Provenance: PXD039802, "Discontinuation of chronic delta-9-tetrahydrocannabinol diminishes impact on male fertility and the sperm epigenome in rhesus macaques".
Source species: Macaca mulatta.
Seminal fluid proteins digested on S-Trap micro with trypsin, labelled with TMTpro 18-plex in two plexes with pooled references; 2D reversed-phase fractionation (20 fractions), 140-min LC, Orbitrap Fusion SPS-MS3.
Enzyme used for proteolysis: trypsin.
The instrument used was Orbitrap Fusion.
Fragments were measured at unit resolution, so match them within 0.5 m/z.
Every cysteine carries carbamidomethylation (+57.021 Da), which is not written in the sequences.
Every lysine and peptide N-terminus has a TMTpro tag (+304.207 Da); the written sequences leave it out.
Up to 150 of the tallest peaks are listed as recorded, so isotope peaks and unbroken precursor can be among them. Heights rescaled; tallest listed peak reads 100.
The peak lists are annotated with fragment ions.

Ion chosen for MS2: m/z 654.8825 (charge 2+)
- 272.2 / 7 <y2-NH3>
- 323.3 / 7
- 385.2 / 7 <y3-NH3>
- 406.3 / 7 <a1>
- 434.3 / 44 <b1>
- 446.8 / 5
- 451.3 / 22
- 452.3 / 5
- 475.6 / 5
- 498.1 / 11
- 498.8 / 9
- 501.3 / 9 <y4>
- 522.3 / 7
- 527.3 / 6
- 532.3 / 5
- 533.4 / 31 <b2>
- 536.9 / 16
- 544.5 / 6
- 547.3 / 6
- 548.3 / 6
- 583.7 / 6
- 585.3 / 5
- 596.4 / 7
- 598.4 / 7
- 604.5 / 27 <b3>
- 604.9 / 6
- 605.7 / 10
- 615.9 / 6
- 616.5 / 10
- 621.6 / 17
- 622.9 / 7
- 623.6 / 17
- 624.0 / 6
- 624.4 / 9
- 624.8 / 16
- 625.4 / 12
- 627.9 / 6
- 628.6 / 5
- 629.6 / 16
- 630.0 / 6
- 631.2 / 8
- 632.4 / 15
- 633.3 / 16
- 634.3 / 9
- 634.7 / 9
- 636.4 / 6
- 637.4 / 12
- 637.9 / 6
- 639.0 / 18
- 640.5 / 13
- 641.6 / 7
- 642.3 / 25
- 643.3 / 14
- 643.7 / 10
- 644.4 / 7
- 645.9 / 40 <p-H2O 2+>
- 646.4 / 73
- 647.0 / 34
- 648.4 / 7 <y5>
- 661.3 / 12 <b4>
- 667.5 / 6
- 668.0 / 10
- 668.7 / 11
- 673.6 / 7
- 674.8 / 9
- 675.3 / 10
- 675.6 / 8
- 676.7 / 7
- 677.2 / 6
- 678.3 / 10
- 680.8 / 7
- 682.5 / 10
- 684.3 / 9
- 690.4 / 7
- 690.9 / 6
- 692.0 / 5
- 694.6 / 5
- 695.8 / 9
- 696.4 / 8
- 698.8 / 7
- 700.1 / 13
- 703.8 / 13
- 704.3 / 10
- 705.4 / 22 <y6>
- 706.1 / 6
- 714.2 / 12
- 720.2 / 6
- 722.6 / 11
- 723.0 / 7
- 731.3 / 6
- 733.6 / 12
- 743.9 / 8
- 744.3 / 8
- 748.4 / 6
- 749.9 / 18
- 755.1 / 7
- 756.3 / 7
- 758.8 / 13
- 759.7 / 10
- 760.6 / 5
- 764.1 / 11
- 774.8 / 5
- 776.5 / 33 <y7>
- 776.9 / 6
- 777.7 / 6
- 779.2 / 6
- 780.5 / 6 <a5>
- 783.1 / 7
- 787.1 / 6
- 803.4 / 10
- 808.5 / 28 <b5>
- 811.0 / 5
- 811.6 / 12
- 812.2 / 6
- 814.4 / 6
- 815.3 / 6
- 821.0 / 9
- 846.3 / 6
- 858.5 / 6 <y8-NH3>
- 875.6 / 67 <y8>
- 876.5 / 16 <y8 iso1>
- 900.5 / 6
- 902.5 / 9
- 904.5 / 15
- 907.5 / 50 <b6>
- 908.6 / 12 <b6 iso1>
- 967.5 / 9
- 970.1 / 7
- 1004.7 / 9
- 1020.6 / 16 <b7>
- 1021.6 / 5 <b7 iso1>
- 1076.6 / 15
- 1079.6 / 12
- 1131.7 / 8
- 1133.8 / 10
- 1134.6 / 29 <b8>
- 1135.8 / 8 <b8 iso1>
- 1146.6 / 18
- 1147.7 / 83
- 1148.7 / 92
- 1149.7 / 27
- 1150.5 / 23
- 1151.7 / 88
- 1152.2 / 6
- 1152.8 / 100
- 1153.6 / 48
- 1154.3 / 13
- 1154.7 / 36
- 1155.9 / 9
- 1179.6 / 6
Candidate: EVAGFVLNR
Confidence: high, 99%
Elemental formula: C53[13C]7H98N14[15N]2O16; Calculated monoisotopic mass: 1307.7522 Da; Precursor error: -1.4 ppm; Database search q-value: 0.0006